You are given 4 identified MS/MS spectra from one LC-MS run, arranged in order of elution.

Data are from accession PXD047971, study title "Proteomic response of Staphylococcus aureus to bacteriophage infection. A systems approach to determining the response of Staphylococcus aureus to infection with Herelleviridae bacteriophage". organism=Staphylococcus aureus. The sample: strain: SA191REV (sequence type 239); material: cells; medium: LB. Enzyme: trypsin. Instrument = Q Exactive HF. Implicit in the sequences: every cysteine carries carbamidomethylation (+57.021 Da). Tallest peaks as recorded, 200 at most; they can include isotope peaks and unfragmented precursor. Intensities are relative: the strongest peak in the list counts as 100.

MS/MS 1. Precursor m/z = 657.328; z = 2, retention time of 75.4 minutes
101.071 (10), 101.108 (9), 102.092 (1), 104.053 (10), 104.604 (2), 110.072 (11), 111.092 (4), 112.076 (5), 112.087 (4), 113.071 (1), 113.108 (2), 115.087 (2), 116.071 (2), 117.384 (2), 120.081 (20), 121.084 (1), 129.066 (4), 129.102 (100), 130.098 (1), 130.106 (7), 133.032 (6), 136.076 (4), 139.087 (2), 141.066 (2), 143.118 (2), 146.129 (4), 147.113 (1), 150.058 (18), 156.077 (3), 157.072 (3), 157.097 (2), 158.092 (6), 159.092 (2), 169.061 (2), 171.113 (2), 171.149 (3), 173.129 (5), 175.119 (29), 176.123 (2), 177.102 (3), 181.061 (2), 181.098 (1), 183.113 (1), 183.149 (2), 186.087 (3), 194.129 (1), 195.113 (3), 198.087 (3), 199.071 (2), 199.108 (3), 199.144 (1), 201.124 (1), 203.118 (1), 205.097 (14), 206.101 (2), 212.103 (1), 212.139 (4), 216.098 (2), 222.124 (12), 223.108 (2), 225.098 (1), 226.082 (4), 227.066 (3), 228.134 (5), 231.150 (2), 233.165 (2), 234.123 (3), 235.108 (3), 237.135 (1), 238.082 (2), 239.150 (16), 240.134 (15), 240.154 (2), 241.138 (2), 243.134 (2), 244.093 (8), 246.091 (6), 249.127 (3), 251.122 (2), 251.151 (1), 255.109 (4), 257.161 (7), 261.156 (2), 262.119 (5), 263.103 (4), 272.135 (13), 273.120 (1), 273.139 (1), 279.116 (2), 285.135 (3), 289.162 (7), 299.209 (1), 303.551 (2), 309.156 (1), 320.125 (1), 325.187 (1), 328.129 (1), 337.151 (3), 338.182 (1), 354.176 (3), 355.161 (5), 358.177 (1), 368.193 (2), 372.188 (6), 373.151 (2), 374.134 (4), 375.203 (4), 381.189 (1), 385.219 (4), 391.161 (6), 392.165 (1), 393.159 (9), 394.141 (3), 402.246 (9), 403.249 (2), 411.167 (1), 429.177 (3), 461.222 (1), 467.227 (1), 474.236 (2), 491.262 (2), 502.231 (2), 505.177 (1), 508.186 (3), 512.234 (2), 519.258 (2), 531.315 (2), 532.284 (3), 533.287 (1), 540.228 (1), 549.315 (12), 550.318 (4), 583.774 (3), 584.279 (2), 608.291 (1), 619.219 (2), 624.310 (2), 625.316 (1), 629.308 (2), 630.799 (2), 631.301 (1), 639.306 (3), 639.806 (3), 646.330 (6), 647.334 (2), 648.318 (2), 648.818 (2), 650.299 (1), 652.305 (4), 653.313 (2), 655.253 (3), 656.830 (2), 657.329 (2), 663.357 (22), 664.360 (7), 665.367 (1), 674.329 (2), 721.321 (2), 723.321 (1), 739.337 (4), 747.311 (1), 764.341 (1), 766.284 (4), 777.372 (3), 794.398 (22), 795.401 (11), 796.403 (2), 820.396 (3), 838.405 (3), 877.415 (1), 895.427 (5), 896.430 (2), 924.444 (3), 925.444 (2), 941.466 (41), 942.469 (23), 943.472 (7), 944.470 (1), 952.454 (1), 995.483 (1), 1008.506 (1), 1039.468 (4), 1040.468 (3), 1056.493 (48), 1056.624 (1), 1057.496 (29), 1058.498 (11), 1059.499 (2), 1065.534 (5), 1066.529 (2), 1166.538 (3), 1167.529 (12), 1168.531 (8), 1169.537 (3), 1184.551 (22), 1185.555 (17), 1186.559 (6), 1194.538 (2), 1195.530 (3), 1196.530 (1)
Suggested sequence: KQDFMNFLNR picked at isotope +1
P(correct): 99%
Other candidates: nothing close
What each peak is: 101.071 is Q immonium, 101.108 is a1, 104.053 is M immonium, 112.087 is R-NH3 immonium, 120.081 is F immonium, 121.084 is F immonium 13C, 158.092 is y1-NH3, 175.119 is y1, 176.123 is y1 13C, 216.098 is QD-CO internal, 228.134 is LN internal, 234.123 is NF-CO internal, 235.108 is DF-CO internal, 239.150 is b2-H2O, 240.134 is b2-NH3, 240.154 is b2-H2O 13C, 241.138 is b2-NH3 13C, 244.093 is QD internal, 246.091 is MN internal, 251.122 is FM-CO internal, 257.161 is b2, 262.119 is NF internal, 263.103 is DF internal, 272.135 is y2-NH3, 273.139 is y2-NH3 13C, 279.116 is FM internal, 289.162 is y2, 354.176 is b3-H2O, 355.161 is b3-NH3, 372.188 is b3, 375.203 is NFL internal, 385.219 is y3-NH3, 391.161 is QDF internal, 392.165 is QDF internal 13C, 393.159 is FMN internal, 394.141 is DFM internal, 402.246 is y3, 403.249 is y3 13C, 491.262 is a4, 502.231 is b4-NH3, 508.186 is DFMN internal, 519.258 is b4, 532.284 is y4-NH3, 533.287 is y4-NH3 13C, 540.228 is FMNF internal, 549.315 is y4, 550.318 is y4 13C, 583.774 is y9-H2O^2, 584.279 is y9-H2O^2 13C, 646.330 is y5-NH3, 647.334 is y5-NH3 13C, 648.318 is parent-NH3^2, 648.818 is parent-NH3^2 13C, 650.299 is b5, 656.830 is parent^2, 657.329 is parent^2 13C, 663.357 is y5, 664.360 is y5 13C, 665.367 is y5 13C2, 747.311 is b6-NH3, 764.341 is b6, 777.372 is y6-NH3, 794.398 is y6, 795.401 is y6 13C, 796.403 is y6 13C2, 924.444 is y7-NH3, 925.444 is y7-NH3 13C, 941.466 is y7, 942.469 is y7 13C, 943.472 is y7 13C2, 944.470 is y7 13C3, 1039.468 is y8-NH3, 1040.468 is y8-NH3 13C, 1056.493 is y8, 1057.496 is y8 13C, 1058.498 is y8 13C2, 1059.499 is y8 13C3, 1166.538 is y9-H2O, 1167.529 is y9-NH3, 1168.531 is y9-NH3 13C, 1169.537 is y9-NH3 13C2, 1184.551 is y9, 1185.555 is y9 13C, 1186.559 is y9 13C2

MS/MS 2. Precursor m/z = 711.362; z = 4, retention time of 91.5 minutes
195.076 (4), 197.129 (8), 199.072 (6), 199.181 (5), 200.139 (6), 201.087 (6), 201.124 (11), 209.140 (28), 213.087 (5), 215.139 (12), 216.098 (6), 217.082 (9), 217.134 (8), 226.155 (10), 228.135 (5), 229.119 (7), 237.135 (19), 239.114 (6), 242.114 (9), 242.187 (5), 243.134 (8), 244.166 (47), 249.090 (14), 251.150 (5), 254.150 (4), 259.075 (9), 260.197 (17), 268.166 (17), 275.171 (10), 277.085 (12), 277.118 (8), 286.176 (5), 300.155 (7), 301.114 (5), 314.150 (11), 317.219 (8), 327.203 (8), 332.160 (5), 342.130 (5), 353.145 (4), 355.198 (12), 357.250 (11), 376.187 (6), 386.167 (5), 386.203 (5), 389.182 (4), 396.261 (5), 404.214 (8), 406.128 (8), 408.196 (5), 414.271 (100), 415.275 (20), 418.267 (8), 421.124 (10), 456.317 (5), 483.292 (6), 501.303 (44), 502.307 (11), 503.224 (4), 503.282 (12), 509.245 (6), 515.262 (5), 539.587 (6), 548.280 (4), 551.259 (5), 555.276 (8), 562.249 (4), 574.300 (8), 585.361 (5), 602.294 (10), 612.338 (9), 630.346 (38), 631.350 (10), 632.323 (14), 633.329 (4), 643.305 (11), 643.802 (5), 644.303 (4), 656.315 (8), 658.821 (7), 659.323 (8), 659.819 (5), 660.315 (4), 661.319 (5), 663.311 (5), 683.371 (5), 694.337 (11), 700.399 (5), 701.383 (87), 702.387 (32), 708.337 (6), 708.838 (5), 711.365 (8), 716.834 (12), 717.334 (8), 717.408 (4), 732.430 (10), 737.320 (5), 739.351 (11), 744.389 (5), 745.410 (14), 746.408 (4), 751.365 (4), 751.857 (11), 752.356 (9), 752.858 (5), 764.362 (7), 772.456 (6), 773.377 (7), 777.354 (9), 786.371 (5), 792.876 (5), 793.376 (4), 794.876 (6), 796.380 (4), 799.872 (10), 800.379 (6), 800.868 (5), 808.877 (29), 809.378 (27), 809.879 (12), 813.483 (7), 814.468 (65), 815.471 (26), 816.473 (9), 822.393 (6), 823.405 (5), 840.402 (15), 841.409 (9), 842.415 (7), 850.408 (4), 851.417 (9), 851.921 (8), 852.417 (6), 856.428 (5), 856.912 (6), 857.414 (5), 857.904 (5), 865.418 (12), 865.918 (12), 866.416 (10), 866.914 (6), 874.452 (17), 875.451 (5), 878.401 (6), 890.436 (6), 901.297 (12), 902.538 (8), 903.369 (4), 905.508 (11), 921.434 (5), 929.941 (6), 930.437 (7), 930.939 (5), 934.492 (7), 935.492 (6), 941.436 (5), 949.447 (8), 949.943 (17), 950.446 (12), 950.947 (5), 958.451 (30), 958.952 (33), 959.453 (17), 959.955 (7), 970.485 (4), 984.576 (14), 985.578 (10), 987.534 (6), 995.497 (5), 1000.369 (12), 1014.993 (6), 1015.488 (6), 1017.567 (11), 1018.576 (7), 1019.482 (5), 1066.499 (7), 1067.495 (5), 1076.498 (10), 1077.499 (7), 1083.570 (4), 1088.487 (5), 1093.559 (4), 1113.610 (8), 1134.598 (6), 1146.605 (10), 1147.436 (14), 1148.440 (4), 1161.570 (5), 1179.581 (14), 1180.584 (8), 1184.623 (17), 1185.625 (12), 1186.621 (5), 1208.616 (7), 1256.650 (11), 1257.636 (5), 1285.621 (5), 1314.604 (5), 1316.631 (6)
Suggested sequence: SPFGGGVHTPELHADNLEGILAQ(deam)SPGLK
P(correct): 99%
Other candidates: nothing close
What each peak is: 199.072 is Q(deam)S-H2O internal, 200.139 is NL-CO internal, 201.087 is AQ(deam) internal, 209.140 is VH-CO internal, 215.139 is EL-CO internal, 217.082 is Q(deam)S internal, 228.135 is NL internal, 237.135 is VH internal, 239.114 is HT internal, 242.114 is SPG internal, 242.187 is y2-H2O, 243.134 is EL internal, 251.150 is LH internal, 260.197 is y2, 268.166 is PGL internal, 300.155 is LEG internal, 301.114 is ADN internal, 314.150 is b3-H2O, 317.219 is y3, 332.160 is b3, 355.198 is SPGL internal, 389.182 is b4, 396.261 is y4-H2O, 414.271 is y4, 415.275 is y4 13C, 483.292 is y5-H2O, 501.303 is y5, 502.307 is y5 13C, 503.224 is b6, 515.262 is PFGGGV internal, 539.587 is b16^3, 548.280 is PELHA internal, 574.300 is a7, 602.294 is b7, 612.338 is y6-H2O, 630.346 is y6, 631.350 is y6 13C, 658.821 is b13^2, 659.323 is b13^2 13C, 659.819 is b13^2 13C2, 660.315 is b13^2 13C3, 663.311 is PELHAD internal, 683.371 is y7-H2O, 694.337 is b14^2, 701.383 is y7, 702.387 is y7 13C, 711.365 is parent^4, 739.351 is b8, 751.857 is b15^2, 752.356 is b15^2 13C, 752.858 is b15^2 13C2, 799.872 is b16-H2O^2, 800.379 is b16-H2O^2 13C, 808.877 is b16^2, 809.378 is b16^2 13C, 809.879 is b16^2 13C2, 814.468 is y8, 815.471 is y8 13C, 816.473 is y8 13C2, 822.393 is b9-H2O, 840.402 is b9, 841.409 is b9 13C, 842.415 is b9 13C2, 856.912 is b17-NH3^2, 857.414 is b17-NH3^2 13C, 865.418 is b17^2, 865.918 is b17^2 13C, 866.416 is b17^2 13C2, 866.914 is b17^2 13C3, 921.434 is b18-NH3^2, 929.941 is b18^2, 930.437 is b18^2 13C, 930.939 is b18^2 13C2, 949.447 is b19-H2O^2, 949.943 is b19-NH3^2, 950.446 is b19-NH3^2 13C, 950.947 is b19-NH3^2 13C2, 958.451 is b19^2, 958.952 is b19^2 13C, 959.453 is b19^2 13C2, 959.955 is b19^2 13C3, 984.576 is y10, 985.578 is y10 13C, 1014.993 is b20^2, 1015.488 is b20^2 13C, 1066.499 is b11, 1067.495 is b11 13C, 1113.610 is y11, 1161.570 is b12-H2O, 1179.581 is b12, 1180.584 is b12 13C, 1316.631 is b13

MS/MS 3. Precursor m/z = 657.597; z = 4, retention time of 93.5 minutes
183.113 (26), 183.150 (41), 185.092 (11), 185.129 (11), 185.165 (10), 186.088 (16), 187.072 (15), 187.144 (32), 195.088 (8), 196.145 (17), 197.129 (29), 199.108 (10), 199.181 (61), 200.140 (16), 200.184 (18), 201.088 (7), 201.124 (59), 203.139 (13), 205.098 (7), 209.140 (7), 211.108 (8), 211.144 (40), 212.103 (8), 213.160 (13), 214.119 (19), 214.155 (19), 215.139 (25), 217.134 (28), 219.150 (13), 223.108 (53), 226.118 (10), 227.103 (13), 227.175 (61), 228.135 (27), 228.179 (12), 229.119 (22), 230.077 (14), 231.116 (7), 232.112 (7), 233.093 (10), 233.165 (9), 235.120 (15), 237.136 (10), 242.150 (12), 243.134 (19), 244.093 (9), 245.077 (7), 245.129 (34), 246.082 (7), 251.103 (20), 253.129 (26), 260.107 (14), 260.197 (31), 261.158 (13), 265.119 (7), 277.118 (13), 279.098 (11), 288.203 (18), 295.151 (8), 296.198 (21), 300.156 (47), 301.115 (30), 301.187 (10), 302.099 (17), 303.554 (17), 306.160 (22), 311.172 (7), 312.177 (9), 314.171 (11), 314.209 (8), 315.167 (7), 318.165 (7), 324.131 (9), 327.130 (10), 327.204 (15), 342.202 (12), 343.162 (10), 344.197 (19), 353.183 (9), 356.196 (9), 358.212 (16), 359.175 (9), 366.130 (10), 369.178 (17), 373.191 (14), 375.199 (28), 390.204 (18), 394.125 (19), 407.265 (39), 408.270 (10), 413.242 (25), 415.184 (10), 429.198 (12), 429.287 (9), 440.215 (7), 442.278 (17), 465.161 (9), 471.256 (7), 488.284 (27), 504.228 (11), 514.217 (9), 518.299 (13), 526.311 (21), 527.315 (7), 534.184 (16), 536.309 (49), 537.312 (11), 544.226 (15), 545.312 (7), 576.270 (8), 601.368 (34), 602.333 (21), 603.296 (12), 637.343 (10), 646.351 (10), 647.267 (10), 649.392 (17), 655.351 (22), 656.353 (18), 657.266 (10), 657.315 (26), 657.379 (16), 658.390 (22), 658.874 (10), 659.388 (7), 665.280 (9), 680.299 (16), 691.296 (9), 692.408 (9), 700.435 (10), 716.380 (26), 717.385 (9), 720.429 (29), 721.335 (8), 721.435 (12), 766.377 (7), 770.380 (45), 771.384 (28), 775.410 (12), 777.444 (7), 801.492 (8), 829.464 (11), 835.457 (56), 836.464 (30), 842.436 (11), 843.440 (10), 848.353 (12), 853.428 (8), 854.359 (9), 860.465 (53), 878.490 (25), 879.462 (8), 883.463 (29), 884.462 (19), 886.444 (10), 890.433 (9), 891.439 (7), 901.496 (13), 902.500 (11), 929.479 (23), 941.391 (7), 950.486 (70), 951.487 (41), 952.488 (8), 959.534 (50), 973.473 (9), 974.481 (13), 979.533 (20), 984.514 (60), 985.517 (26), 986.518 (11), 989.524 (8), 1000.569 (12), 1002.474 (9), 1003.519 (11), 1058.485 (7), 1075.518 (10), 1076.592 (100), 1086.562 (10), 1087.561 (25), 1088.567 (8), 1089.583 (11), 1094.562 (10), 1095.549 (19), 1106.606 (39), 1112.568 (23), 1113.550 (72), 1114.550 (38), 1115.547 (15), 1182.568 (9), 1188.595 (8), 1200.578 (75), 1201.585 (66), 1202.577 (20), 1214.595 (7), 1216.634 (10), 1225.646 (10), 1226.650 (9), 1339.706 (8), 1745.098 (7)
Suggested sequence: ANDIQGHEPLIVNLQTIDETLHR picked at isotope +1
P(correct): 85%
Other candidates: nothing close
What each peak is: 186.088 is b2, 295.151 is y2-NH3, 301.115 is b3, 312.177 is y2, 526.311 is y4, 527.315 is y4 13C, 637.343 is y5-H2O, 655.351 is y5, 656.353 is y5 13C, 770.380 is y6, 771.384 is y6 13C, 848.353 is b8-NH3, 883.463 is y7, 884.462 is y7 13C, 984.514 is y8, 985.517 is y8 13C, 986.518 is y8 13C2, 1058.485 is b10-NH3, 1075.518 is b10, 1094.562 is y9-H2O, 1095.549 is y9-NH3, 1112.568 is y9, 1188.595 is b11, 1225.646 is y10, 1226.650 is y10 13C, 1339.706 is y11

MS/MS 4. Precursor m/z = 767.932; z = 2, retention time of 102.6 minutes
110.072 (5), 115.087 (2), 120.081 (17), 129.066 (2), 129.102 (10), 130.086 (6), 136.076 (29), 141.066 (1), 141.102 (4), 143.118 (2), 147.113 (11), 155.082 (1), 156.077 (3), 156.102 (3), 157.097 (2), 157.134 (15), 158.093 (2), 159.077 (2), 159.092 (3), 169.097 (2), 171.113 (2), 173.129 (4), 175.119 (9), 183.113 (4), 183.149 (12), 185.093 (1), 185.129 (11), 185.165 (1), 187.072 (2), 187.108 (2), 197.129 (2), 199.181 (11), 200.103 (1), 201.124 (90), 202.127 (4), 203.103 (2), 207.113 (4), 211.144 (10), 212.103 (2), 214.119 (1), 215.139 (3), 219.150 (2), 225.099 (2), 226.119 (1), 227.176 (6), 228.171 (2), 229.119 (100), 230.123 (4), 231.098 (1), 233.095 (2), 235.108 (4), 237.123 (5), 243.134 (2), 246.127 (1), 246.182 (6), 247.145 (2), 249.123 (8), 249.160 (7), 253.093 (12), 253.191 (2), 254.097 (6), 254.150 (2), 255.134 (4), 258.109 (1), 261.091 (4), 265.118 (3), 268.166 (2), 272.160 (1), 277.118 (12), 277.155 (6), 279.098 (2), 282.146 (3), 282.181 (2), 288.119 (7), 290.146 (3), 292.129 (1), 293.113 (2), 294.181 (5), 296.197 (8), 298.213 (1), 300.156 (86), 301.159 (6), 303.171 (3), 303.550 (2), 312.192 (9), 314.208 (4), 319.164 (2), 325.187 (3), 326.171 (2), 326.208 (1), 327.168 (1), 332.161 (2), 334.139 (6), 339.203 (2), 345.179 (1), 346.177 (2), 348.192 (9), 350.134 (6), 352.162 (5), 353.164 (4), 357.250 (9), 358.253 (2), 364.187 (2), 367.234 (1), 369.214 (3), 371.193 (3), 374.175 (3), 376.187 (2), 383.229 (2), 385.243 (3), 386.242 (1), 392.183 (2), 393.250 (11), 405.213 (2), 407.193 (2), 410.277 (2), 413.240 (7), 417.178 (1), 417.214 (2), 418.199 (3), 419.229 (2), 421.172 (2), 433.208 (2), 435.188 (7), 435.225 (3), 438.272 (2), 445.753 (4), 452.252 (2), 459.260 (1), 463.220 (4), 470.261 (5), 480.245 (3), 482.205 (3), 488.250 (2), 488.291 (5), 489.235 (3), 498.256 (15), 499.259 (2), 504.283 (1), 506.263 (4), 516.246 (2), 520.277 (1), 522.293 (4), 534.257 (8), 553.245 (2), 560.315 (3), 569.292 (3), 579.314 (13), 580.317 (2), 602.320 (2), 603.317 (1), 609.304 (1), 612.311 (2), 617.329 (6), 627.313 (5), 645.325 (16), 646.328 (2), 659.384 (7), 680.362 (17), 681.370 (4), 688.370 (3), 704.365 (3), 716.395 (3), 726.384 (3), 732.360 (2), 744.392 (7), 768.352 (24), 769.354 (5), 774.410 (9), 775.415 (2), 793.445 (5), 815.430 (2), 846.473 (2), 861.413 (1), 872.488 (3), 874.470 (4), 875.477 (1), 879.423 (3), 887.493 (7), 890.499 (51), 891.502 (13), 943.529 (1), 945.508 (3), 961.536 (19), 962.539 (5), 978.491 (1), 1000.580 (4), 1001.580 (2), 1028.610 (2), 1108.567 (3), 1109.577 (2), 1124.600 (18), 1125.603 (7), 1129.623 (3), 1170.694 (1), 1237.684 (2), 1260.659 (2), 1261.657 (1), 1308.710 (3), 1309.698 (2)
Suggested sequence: LISIYAGLTDMPIK
P(correct): 90%
Other candidates: nothing close
What each peak is: 129.102 is y1-H2O, 130.086 is y1-NH3, 136.076 is Y immonium, 147.113 is y1, 199.181 is a2, 227.176 is b2, 296.197 is b3-H2O, 314.208 is b3, 357.250 is y3, 358.253 is y3 13C, 488.291 is y4, 602.320 is y11-H2O^2, 704.365 is y6, 874.470 is y8, 875.477 is y8 13C, 945.508 is y9, 1108.567 is y10, 1109.577 is y10 13C